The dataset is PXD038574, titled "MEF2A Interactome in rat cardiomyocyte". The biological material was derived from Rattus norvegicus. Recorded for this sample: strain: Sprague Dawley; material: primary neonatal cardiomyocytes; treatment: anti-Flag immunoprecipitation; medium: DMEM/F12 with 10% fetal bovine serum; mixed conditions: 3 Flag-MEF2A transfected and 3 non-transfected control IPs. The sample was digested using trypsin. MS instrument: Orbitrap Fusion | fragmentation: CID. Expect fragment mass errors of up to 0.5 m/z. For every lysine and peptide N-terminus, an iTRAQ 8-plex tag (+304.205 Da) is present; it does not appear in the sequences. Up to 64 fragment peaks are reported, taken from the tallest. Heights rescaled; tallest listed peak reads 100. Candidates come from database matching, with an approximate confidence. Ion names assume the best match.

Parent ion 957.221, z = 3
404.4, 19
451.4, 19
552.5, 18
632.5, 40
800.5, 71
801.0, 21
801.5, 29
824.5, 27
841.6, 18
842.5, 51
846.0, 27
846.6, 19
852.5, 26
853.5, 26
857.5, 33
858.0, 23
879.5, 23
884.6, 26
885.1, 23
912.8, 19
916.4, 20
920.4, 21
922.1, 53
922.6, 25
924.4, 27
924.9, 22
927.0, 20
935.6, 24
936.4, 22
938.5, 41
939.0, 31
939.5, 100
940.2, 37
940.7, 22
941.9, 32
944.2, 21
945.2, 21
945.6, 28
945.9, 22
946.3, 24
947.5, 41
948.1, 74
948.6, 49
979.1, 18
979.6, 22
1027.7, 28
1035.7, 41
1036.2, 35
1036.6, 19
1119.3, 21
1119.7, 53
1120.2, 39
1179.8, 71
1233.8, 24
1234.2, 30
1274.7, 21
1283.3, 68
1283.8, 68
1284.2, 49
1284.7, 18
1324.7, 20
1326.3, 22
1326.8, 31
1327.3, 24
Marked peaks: 1179.8 is b5 | 800.5 is y4 | 1119.7 is y14++ | 922.1 is b11++ | 1035.7 is b13++ | 632.5 is b3 | 857.5 is b10++ | 1027.7 is y6 | 846.0 is y12++ | 1233.8 is y16++ | 801.0 is b9++ | 451.4 is y1 | 404.4 is b1 | 552.5 is y2 | 979.1 is b12++
Possible identities: {"VIDKDGIHNLENITFTK": 0.99}
Chemical formula: C108[13C]21H213N32[15N]3O37
Explained intensity: 26%
Protein's organism: Rattus norvegicus
Precursor neutral mass: 2868.641 Da